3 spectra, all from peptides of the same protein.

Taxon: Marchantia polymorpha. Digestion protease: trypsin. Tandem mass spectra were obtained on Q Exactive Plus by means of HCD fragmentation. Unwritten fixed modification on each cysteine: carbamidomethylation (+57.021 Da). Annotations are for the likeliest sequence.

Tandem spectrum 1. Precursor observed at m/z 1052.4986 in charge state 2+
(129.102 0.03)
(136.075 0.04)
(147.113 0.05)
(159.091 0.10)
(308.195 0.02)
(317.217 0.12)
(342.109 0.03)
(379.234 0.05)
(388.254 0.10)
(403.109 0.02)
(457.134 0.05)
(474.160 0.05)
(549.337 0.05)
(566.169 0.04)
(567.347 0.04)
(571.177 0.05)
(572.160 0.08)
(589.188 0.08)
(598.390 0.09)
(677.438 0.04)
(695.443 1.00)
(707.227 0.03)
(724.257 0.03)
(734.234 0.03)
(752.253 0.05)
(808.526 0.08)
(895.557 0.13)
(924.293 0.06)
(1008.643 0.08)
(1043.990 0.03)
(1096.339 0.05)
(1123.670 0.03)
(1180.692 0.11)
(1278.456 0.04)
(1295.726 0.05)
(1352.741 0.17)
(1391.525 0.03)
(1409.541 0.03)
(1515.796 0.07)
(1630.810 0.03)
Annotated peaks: 129.102 is y1-H2O; 136.075 is imm(Y); 147.113 is y1; 159.091 is imm(W); 308.195 is int(LPP); 317.217 is y3; 379.234 is int(PPLA); 388.254 is y4; 403.109 is int(GDDD); 474.160 is b4; 549.337 is int(PPLAGL); 571.177 is b5-H2O; 589.188 is b5; 598.390 is y6; 695.443 is y7; 724.257 is a6; 734.234 is b6-H2O; 752.253 is b6; 808.526 is y8; 895.557 is y9; 924.293 is b8; 1008.643 is y10; 1043.990 is p-NH3²⁺; 1096.339 is b10; 1123.670 is y11; 1180.692 is y12; 1278.456 is b12-H2O; 1295.726 is y13; 1352.741 is y14; 1391.525 is b13-H2O; 1409.541 is b13; 1515.796 is y15
Call: WGDDDYGDGDLSLPPLAGLK
Confidence in the match: 0.99
Runners-up: n/a

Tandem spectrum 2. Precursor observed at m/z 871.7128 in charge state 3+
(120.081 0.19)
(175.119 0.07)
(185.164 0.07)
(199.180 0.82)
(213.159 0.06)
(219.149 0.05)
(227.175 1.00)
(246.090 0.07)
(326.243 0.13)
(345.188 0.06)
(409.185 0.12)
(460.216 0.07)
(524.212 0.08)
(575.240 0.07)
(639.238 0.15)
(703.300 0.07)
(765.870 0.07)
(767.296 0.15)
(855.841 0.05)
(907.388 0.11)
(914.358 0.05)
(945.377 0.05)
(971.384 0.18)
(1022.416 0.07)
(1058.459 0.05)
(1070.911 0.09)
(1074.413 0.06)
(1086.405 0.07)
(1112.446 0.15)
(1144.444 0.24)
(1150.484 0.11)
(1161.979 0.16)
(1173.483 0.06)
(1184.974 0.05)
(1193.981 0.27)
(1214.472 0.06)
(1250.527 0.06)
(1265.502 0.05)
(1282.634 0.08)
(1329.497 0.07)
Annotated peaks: 120.081 is imm(F); 175.119 is y1; 185.164 is int(LV-CO); 199.180 is a2; 213.159 is int(LV); 227.175 is b2; 326.243 is b3; 345.188 is y3-CH4SO; 409.185 is y3; 460.216 is y4-CH4SO; 524.212 is y4; 575.240 is y5-CH4SO; 639.238 is y5; 703.300 is y6-CH4SO; 767.296 is y6; 855.841 is y14²⁺; 907.388 is y8-CH4SO; 914.358 is y7; 971.384 is y8; 1022.416 is y9-CH4SO; 1070.911 is y18²⁺; 1086.405 is y9; 1112.446 is y19-CH4SO²⁺; 1144.444 is y19²⁺; 1161.979 is y20-CH4SO²⁺; 1184.974 is y20-H2O²⁺; 1193.981 is y20²⁺; 1214.472 is y10; 1250.527 is y21²⁺; 1265.502 is y11-CH4SO; 1329.497 is y11
Call: ILVFDEADHMLDQDGFQDDSM(ox)R
Confidence in the match: 0.99
Runners-up: n/a

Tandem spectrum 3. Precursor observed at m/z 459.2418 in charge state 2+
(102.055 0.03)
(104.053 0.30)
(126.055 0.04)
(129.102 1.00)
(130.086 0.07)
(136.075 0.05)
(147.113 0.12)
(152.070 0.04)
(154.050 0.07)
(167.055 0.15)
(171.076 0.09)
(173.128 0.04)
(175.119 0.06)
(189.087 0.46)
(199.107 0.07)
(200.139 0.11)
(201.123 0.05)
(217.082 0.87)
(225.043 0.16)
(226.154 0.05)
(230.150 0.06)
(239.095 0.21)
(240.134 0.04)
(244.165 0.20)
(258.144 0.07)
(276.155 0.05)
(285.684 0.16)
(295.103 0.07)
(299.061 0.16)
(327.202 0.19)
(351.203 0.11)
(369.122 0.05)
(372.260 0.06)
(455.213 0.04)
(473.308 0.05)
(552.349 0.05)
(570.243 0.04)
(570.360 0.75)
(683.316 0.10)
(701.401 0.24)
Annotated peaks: 102.055 is imm(E); 104.053 is imm(M); 129.102 is y1-H2O; 130.086 is y1-NH3; 147.113 is y1; 189.087 is a2; 199.107 is int(PT); 217.082 is b2; 226.154 is y2-H2O; 230.150 is int(TK); 244.165 is y2; 285.684 is y5²⁺; 327.202 is int(PTK); 351.203 is y6²⁺; 372.260 is y3; 473.308 is y4; 552.349 is y5-H2O; 570.360 is y5; 701.401 is y6
Call: SEMPTKPK
Confidence in the match: 0.99
Runners-up: n/a

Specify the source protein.
RNA helicase (AXG93_1923s1700, A0A176VDJ7).

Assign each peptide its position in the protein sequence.
SEMPTKPK (72-79), WGDDDYGDGDLSLPPLAGLK (80-99), ILVFDEADHMLDQDGFQDDSMR (295-316).

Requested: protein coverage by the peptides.
That is 50 of 548 residues, so 9%.